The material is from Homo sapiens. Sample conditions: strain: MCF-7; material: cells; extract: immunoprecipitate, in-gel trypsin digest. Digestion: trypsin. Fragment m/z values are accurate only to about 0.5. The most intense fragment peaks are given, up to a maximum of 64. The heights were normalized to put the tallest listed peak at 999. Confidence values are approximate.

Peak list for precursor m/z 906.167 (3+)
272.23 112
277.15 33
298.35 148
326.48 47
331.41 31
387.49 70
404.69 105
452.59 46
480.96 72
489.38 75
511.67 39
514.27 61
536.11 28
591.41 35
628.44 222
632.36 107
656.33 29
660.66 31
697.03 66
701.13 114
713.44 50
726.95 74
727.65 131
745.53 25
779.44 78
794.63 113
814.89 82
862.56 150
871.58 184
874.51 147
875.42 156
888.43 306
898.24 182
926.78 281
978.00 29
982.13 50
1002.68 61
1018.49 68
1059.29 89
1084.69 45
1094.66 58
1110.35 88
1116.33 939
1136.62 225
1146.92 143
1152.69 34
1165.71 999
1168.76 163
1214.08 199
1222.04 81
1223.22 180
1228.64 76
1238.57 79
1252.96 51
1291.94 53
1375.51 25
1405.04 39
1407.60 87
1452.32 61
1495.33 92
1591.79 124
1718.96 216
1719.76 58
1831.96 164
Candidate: not identified
Measured neutral mass: 2715.479 Da